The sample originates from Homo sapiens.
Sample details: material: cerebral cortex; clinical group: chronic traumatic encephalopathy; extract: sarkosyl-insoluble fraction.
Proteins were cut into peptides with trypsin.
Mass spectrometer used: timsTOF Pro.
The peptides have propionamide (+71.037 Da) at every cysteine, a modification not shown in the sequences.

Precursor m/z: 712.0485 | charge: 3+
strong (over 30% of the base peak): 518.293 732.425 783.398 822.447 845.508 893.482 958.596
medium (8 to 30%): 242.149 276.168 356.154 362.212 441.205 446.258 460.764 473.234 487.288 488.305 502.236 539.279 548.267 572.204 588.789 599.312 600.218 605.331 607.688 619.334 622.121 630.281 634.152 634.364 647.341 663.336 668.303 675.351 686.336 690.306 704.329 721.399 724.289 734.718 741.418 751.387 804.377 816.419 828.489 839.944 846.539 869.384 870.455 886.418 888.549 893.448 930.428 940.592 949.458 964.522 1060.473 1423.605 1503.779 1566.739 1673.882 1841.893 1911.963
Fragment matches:
  276.168 y2 +TR
  518.293 y4 +LE
  732.425 y6 +TL
  845.508 y7 +L
  958.596 y8 +L
  704.329 b6
  1503.779 b14
  828.489 y7-NH3
  940.592 y8-H2O
  1060.473 b10-NH3
Leading candidate: TESCLVSGTQVLLTLLETR
Confidence: 0.90
Molecular formula: C91H160N24O32S; Calculated monoisotopic mass: 2133.1351 Da; Matched intensity: 30%; Bonds covered: 7 of 18; Source protein: Serine/threonine-protein phosphatase 6 regulatory subunit 2 (PPP6R2, O75170); Observed mass: 2133.124 Da; Order not fixed by the main ion series: T1-V6, S7-V11, L16-E17, T18-R19